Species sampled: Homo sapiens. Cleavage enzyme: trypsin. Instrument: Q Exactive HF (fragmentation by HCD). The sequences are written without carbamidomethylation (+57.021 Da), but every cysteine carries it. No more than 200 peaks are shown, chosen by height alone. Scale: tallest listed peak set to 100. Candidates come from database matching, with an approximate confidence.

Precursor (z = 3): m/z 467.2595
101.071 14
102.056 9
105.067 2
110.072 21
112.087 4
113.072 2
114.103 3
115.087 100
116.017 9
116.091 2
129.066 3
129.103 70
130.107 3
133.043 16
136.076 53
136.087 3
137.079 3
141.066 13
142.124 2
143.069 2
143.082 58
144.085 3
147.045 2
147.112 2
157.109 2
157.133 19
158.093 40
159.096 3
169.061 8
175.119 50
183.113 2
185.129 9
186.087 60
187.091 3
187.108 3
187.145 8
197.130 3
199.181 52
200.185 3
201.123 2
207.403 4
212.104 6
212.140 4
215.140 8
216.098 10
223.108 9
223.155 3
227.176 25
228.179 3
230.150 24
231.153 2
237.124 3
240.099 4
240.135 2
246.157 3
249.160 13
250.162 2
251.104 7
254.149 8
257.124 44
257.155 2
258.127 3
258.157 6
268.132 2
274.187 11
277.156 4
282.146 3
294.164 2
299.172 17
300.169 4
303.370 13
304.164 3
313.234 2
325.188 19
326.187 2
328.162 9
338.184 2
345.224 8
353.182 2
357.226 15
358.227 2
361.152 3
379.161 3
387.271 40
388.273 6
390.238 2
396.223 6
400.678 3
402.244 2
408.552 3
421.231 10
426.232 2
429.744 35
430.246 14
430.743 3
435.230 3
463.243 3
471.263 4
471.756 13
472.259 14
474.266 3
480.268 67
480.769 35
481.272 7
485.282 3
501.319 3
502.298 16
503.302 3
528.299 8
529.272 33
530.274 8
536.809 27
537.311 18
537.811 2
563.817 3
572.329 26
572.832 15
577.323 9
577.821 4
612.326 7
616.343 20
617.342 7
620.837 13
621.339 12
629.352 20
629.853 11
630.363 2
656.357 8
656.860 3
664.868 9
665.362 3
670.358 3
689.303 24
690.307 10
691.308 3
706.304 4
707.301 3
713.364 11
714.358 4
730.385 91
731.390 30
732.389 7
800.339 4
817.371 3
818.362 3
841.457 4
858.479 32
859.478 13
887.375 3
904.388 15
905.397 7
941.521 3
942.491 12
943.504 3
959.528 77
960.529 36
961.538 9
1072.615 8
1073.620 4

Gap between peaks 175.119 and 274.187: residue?
It works out to 99.068, which fits valine (V) (residue mass 99.068).

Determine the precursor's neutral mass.
Mass (neutral) 1398.757 Da, computed as (m/z − 1.00728) × 3.

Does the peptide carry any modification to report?
No modifications to list.

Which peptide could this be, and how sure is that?
#1 AANAITKNNDLVR | near certain

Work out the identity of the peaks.
175.119 [y1], 274.187 [y2], 387.271 [y3], 502.298 [y4], 616.343 [y5], 730.385 [y6], 858.479 [y7], 429.744 [y7++], 959.528 [y8], 480.268 [y8++], 1072.615 [y9], 536.809 [y9++], 572.329 [y10++], 629.352 [y11++], 664.868 [y12++], 143.082 [b2], 257.124 [b3], 328.162 [b4], 157.109 [y1-H2O], 158.093 [y1-NH3], 713.364 [y6-NH3], 841.457 [y7-NH3], 421.231 [y7-NH3++], 941.521 [y8-H2O], 471.263 [y8-H2O++], 471.756 [y8-NH3++], 528.299 [y9-NH3++], 563.817 [y10-NH3++], 620.837 [y11-NH3++], 656.357 [y12-NH3++], 240.099 [b3-NH3], 115.087 [a2], 300.169 [a4], 157.133 [int AI-CO], 185.129 [int AI], 186.087 [int AN], 187.145 [int IT-CO], 197.130 [int IT-H2O], 212.140 [int TK-H2O], 215.140 [int IT], 230.150 [int TK], 299.172 [int NAI], 112.087 [R-NH3 immonium], 116.091 [a2 M+1], 144.085 [b2 M+1], 159.096 [y1-NH3 M+1], 187.091 [int AN M+1], 231.153 [int TK M+1], 258.127 [b3 M+1], 388.273 [y3 M+1], 430.246 [y7++ M+1], 430.743 [y7++ M+2], 472.259 [y8-NH3++ M+1], 480.769 [y8++ M+1], 481.272 [y8++ M+2], 503.302 [y4 M+1], 537.311 [y9++ M+1], 537.811 [y9++ M+2], 572.832 [y10++ M+1], 617.342 [y5 M+1], 621.339 [y11-NH3++ M+1], 629.853 [y11++ M+1], 656.860 [y12-NH3++ M+1], 731.390 [y6 M+1], 732.389 [y6 M+2], 859.478 [y7 M+1], 960.529 [y8 M+1], 961.538 [y8 M+2], 1073.620 [y9 M+1]

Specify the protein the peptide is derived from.
Tropomodulin-3 (TMOD3, Q9NYL9), residues 331 to 343.

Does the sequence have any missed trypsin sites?
The count is 1, after K7.

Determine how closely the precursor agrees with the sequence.
Theoretical m/z 467.2599; mass error -0.9 ppm.

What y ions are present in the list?
y1, y2, y3, y4, y5, y6, y7, y8, y9, y10, y11 and y12.